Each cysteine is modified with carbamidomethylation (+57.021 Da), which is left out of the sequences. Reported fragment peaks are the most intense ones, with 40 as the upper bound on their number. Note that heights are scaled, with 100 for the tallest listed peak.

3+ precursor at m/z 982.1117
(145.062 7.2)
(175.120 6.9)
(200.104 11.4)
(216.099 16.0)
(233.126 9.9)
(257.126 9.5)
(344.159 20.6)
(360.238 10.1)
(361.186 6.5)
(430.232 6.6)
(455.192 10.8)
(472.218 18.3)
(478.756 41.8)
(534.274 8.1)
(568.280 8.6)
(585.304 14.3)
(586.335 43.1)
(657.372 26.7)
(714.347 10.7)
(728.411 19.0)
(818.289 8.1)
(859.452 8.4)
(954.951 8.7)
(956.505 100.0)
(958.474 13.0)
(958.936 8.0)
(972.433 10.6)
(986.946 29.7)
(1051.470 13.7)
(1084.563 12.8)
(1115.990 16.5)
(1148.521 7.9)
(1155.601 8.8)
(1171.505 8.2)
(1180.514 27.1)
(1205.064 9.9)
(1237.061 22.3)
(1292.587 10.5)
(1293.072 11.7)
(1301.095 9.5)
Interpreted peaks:
145.062: b2
175.120: y1
200.104: internal AQ
216.099: b3
257.126: internal QQ
344.159: b4
360.238: y3
430.232: y8++
455.192: b5-NH3
472.218: b5
478.756: y9++
534.274: y10-NH3++
568.280: b6-NH3
585.304: b6
586.335: y5
657.372: y6
714.347: b7
728.411: y7
859.452: y8
954.951: y18-CH4SO++
956.505: y9
972.433: b9
986.946: y18++
1051.470: y19++
1084.563: y10
1115.990: y20++
1148.521: y21-CH4SO++
1155.601: y11
1171.505: y21-H2O++
1180.514: y21++
1205.064: y22-CH4SO++
1237.061: y22++
1301.095: y23++
Peptide: SGAQQLEEEGPM[+15.9949]EEEEAQPMAAPEGKR
Probability: 0.99
Chemical formula: C119H190N34O49S2; Mass error: +9.2 ppm; Backbone bonds with an ion: 17 of 26; From protein: EP300-interacting inhibitor of differentiation 1 (EID1, Q9Y6B2); Taxon: Homo sapiens

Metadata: The sample is from Homo sapiens. Proteins were proteolysed with trypsin. Fragmented by HCD.